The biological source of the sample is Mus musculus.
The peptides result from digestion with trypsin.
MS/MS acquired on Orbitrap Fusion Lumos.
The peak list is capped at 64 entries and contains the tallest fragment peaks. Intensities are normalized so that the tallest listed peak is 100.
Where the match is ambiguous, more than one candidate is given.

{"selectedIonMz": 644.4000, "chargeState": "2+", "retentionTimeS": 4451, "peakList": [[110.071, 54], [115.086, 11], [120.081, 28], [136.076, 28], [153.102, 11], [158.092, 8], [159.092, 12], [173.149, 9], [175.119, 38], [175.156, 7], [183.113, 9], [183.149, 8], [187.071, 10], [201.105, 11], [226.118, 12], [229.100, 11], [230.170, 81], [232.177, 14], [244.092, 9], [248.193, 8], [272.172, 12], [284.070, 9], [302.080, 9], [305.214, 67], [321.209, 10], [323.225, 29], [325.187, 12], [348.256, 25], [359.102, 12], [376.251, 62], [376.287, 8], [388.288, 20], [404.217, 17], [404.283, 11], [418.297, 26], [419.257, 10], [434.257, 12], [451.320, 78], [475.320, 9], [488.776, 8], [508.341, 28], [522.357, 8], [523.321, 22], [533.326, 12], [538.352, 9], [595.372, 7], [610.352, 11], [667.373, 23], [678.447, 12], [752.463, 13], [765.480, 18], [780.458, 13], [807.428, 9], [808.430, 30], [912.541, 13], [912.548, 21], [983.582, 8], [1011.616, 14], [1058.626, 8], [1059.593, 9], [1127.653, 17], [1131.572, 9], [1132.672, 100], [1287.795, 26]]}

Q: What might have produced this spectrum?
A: (+304.21)-AFSGLGK(+304.21) (99%)

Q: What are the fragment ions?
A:
  120.081 imm F
  305.214 whole tag
  348.256 a1
  376.251 b1
  451.320 y1
  508.341 y2
  523.321 b2
  610.352 b3
  667.373 b4
  678.447 y4
  752.463 a5
  765.480 y5
  780.458 b5
  912.548 y6
  1287.795 parent

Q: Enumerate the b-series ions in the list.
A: b1, b2, b3, b4 and b5.